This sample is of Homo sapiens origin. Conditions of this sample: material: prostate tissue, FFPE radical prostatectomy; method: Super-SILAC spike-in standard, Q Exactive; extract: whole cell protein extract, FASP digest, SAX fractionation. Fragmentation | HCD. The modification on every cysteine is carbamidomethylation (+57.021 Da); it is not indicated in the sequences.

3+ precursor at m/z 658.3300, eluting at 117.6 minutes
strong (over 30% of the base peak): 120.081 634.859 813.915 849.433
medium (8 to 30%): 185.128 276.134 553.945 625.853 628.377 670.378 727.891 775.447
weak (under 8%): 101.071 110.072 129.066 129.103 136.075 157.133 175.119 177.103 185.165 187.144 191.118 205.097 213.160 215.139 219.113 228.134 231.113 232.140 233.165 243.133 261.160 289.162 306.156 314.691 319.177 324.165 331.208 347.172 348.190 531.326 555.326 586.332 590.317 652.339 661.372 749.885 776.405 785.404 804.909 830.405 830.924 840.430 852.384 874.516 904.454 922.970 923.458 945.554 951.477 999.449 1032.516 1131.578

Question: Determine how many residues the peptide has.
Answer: 20 residues long.

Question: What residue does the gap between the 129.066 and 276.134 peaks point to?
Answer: The distance between the peaks is 147.068, which fits the residue mass of phenylalanine (F), 147.068.

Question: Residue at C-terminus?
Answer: Proline, P.

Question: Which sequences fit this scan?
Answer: AGFAGDDAPQ[Deamidated]AVFPSIVGRP
Match confidence: high, 95%

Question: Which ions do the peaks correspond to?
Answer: y6 628.377, y6²⁺ 314.691, y11²⁺ 586.332, y12²⁺ 634.859, y13²⁺ 670.378, y14²⁺ 727.891, y15²⁺ 785.404, y16²⁺ 813.915, y17²⁺ 849.433, y18²⁺ 922.970, y19²⁺ 951.477, b2 129.066, b3 276.134, b4 347.172, y12-H2O²⁺ 625.853, y13-H2O²⁺ 661.372, y15-H2O²⁺ 776.405, y16-H2O²⁺ 804.909, y17-H2O²⁺ 840.430, a2 101.071, a4 319.177, precursor-H2O³⁺ 652.339, internal GF-CO 177.103, internal IV-CO 185.165, internal FA-CO 191.118, internal GF 205.097, internal IV 213.160, internal FA 219.113, F immonium 120.081